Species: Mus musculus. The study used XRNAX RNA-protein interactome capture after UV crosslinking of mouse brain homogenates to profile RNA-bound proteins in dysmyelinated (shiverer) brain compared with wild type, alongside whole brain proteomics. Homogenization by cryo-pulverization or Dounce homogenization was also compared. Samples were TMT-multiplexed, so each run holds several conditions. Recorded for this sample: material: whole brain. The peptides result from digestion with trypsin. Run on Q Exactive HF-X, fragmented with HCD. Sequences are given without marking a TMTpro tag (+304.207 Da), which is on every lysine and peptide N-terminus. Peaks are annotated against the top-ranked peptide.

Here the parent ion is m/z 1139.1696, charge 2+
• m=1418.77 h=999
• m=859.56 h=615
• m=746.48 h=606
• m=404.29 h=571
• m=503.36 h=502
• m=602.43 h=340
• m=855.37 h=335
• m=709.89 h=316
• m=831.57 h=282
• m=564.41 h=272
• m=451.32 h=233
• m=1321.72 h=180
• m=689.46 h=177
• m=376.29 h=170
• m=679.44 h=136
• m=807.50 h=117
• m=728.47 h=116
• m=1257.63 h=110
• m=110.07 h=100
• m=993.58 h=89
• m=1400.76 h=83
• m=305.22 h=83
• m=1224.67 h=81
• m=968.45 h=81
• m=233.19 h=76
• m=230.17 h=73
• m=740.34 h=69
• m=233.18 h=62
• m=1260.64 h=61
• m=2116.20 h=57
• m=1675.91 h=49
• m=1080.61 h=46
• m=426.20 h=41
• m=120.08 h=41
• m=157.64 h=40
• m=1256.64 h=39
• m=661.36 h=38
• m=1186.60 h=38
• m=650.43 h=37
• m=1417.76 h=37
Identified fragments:
| m/z | ion |
|---|---|
| 451.32 | y1 |
| 564.41 | y2 |
| 679.44 | y3 |
| 807.50 | y4 |
| 993.58 | y5 |
| 1080.61 | y6 |
| 1224.67 | y8 |
| 1321.72 | y9 |
| 661.36 | y9²⁺ |
| 1418.77 | y10 |
| 709.89 | y10²⁺ |
| 1675.91 | y13 |
| 404.29 | b1 |
| 503.36 | b2 |
| 602.43 | b3 |
| 689.46 | b4 |
| 746.48 | b5 |
| 859.56 | b6 |
| 1400.76 | y10-H2O |
| 728.47 | b5-H2O |
| 376.29 | a1 |
| 831.57 | a6 |
| 426.20 | PPSGS internal |
| 305.22 | tag ion |
Peptide matches: {"VVVSGLPPSGSWQDLK": 0.99}
Modifications: only the fixed ones; Chemical formula: C92[13C]14H171N21[15N]4O29; Theoretical neutral mass: 2276.3026 Da; Precursor mass error: +9.7 ppm; Bond coverage: 14 of 15; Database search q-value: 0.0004; From protein: Serine/arginine-rich splicing factor 1 (Srsf1, Q6PDM2); Residues: 123-138; Protein's organism: Mus musculus; Observed mass: 2276.325 Da; Residues the ladder does not order: S9-G10